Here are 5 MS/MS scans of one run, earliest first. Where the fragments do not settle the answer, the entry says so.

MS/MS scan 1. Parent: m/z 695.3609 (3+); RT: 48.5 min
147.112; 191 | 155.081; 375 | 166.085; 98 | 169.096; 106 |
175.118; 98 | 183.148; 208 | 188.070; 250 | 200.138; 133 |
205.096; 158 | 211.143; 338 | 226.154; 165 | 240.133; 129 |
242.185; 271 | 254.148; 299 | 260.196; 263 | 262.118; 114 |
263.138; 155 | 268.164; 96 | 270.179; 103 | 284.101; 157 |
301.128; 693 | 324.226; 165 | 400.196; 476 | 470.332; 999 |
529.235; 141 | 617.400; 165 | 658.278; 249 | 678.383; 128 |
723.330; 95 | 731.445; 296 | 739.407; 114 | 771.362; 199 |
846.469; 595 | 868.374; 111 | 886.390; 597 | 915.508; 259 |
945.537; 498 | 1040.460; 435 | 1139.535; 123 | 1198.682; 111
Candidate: YHVEELDPGVVDNFPLLK (prob. 0.99)
Theoretical neutral mass: 2083.0626 Da | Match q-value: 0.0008 | Peptide ends: one end was not made by the enzyme
Marked peaks:
147.112; 191 y1 | 155.081; 375 int PG | 166.085; 98 ? | 169.096; 106 ? |
175.118; 98 ? | 183.148; 208 int PL-CO | 188.070; 250 ? | 200.138; 133 ? |
205.096; 158 ? | 211.143; 338 int PL | 226.154; 165 ? | 240.133; 129 ? |
242.185; 271 y2-H2O | 254.148; 299 int PGV | 260.196; 263 y2 | 262.118; 114 int NF |
263.138; 155 ? | 268.164; 96 ? | 270.179; 103 ? | 284.101; 157 ? |
301.128; 693 b2 | 324.226; 165 int PLL | 400.196; 476 b3 | 470.332; 999 y4 |
529.235; 141 b4 | 617.400; 165 y5 | 658.278; 249 b5 | 678.383; 128 ? |
723.330; 95 ? | 731.445; 296 y6 | 739.407; 114 ? | 771.362; 199 b6 |
846.469; 595 y7 | 868.374; 111 b7-H2O | 886.390; 597 b7 | 915.508; 259 ? |
945.537; 498 y8 | 1040.460; 435 b9 | 1139.535; 123 b10 | 1198.682; 111 y11

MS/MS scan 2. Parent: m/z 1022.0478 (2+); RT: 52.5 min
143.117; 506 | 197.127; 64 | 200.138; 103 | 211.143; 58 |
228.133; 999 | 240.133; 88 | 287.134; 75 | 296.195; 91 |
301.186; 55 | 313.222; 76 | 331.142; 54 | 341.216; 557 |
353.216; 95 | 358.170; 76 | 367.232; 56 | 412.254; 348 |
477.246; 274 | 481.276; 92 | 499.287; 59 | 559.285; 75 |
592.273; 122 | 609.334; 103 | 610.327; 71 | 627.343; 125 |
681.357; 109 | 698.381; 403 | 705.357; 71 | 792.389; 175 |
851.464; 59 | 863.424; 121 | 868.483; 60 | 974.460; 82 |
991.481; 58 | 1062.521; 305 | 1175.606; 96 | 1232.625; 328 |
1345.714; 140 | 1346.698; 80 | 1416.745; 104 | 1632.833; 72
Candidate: [Carbamidomethyl]-IGIASQALGIAQASLDC[Carbamidomethyl]AVK (prob. 0.75); else none of these (prob. 0.25)
Marked peaks:
143.117; 506 a1 | 197.127; 64 ? | 200.138; 103 a2 | 211.143; 58 ? |
228.133; 999 b2 | 240.133; 88 ? | 287.134; 75 int ASQ | 296.195; 91 ? |
301.186; 55 ? | 313.222; 76 a3 | 331.142; 54 int C[Carbamidomethyl]AV | 341.216; 557 b3 |
353.216; 95 ? | 358.170; 76 int ASQA | 367.232; 56 ? | 412.254; 348 b4 |
477.246; 274 y4 | 481.276; 92 b5-H2O | 499.287; 59 b5 | 559.285; 75 ? |
592.273; 122 y5 | 609.334; 103 b6-H2O | 610.327; 71 ? | 627.343; 125 b6 |
681.357; 109 b7-NH3 | 698.381; 403 b7 | 705.357; 71 y6 | 792.389; 175 y7 |
851.464; 59 b9-NH3 | 863.424; 121 y8 | 868.483; 60 b9 | 974.460; 82 y9-NH3 |
991.481; 58 y9 | 1062.521; 305 y10 | 1175.606; 96 y11 | 1232.625; 328 y12 |
1345.714; 140 y13 | 1346.698; 80 ? | 1416.745; 104 y14 | 1632.833; 72 ?

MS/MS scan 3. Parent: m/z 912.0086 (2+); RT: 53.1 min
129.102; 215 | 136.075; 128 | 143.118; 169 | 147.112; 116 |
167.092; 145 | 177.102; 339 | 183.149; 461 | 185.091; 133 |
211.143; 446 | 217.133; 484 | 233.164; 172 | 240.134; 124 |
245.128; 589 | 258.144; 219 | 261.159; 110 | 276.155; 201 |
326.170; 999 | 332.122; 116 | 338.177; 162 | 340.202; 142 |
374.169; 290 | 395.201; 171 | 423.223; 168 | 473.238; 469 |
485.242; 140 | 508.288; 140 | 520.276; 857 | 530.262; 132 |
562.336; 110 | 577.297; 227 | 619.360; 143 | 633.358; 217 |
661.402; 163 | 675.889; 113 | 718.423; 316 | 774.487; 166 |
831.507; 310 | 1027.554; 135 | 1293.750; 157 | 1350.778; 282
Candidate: FPLDPLITH[Carbamidomethyl]VLPFEK (prob. 0.70); else none of these (prob. 0.30)
Marked peaks:
129.102; 215 y1-H2O | 136.075; 128 ? | 143.118; 169 ? | 147.112; 116 y1 |
167.092; 145 ? | 177.102; 339 ? | 183.149; 461 ? | 185.091; 133 ? |
211.143; 446 ? | 217.133; 484 a2 | 233.164; 172 ? | 240.134; 124 ? |
245.128; 589 b2 | 258.144; 219 y2-H2O | 261.159; 110 ? | 276.155; 201 y2 |
326.170; 999 int PLD | 332.122; 116 ? | 338.177; 162 ? | 340.202; 142 b3-H2O |
374.169; 290 int PFE | 395.201; 171 int TH[Carbamidomethyl]V | 423.223; 168 y3 | 473.238; 469 b4 |
485.242; 140 ? | 508.288; 140 int ITH[Carbamidomethyl]V | 520.276; 857 y4 | 530.262; 132 ? |
562.336; 110 ? | 577.297; 227 ? | 619.360; 143 ? | 633.358; 217 y5 |
661.402; 163 ? | 675.889; 113 y11++ | 718.423; 316 int PLITH[Carbamidomethyl]V | 774.487; 166 ? |
831.507; 310 ? | 1027.554; 135 y8 | 1293.750; 157 ? | 1350.778; 282 y11

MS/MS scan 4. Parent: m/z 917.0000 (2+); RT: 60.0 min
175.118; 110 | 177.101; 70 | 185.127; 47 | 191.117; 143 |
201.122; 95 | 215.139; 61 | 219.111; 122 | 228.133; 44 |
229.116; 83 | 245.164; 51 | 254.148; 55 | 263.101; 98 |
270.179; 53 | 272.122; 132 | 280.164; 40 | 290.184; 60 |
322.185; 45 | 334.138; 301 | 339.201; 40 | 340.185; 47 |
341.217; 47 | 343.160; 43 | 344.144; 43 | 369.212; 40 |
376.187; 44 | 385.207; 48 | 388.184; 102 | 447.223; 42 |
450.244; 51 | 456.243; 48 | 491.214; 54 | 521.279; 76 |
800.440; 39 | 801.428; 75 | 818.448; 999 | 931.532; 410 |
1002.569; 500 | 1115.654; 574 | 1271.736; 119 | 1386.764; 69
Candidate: AFDLDGVLALPSIAGAFR (prob. 0.99)
Theoretical neutral mass: 1831.9832 Da | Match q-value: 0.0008 | Peptide ends: one end was not made by the enzyme
Marked peaks:
175.118; 110 y1 | 177.101; 70 ? | 185.127; 47 int LA | 191.117; 143 a2 |
201.122; 95 int SI | 215.139; 61 ? | 219.111; 122 b2 | 228.133; 44 ? |
229.116; 83 int DL | 245.164; 51 ? | 254.148; 55 ? | 263.101; 98 int FD |
270.179; 53 int GVL | 272.122; 132 int DGV | 280.164; 40 ? | 290.184; 60 ? |
322.185; 45 y2 | 334.138; 301 b3 | 339.201; 40 ? | 340.185; 47 ? |
341.217; 47 int GVLA | 343.160; 43 ? | 344.144; 43 int DLD | 369.212; 40 int ALPS |
376.187; 44 int FDL | 385.207; 48 int LDGV | 388.184; 102 ? | 447.223; 42 b4 |
450.244; 51 y4 | 456.243; 48 ? | 491.214; 54 int FDLD | 521.279; 76 y5 |
800.440; 39 y8-H2O | 801.428; 75 y8-NH3 | 818.448; 999 y8 | 931.532; 410 y9 |
1002.569; 500 y10 | 1115.654; 574 y11 | 1271.736; 119 y13 | 1386.764; 69 y14

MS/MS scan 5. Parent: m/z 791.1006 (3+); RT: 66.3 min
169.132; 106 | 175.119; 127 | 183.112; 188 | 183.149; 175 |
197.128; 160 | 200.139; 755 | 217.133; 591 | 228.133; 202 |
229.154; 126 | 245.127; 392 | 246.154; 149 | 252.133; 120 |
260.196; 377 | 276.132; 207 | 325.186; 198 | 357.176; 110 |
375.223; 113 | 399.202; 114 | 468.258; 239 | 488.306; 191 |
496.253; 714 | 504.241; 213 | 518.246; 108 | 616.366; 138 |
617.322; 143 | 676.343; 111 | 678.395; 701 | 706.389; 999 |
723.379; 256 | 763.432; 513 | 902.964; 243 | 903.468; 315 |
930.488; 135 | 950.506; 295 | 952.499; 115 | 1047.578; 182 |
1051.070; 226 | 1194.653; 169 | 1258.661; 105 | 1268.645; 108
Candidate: NLPPGPFPIPFFGNIFQLDLK (prob. 0.99)
Theoretical neutral mass: 2370.2776 Da | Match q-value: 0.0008 | Peptide ends: one end was not made by the enzyme
Marked peaks:
169.132; 106 ? | 175.119; 127 ? | 183.112; 188 ? | 183.149; 175 ? |
197.128; 160 ? | 200.139; 755 a2 | 217.133; 591 ? | 228.133; 202 b2 |
229.154; 126 ? | 245.127; 392 ? | 246.154; 149 ? | 252.133; 120 int PPG |
260.196; 377 y2 | 276.132; 207 ? | 325.186; 198 b3 | 357.176; 110 int QLD |
375.223; 113 y3 | 399.202; 114 int PGPF | 468.258; 239 ? | 488.306; 191 y4 |
496.253; 714 int PPGPF | 504.241; 213 int FQLD | 518.246; 108 ? | 616.366; 138 y5 |
617.322; 143 ? | 676.343; 111 int PFFGNI | 678.395; 701 ? | 706.389; 999 ? |
723.379; 256 b7 | 763.432; 513 y6 | 902.964; 243 ? | 903.468; 315 ? |
930.488; 135 ? | 950.506; 295 ? | 952.499; 115 ? | 1047.578; 182 y9 |
1051.070; 226 ? | 1194.653; 169 y10 | 1258.661; 105 ? | 1268.645; 108 ?

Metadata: Enzyme: trypsin. Note that fragmentation was by HCD.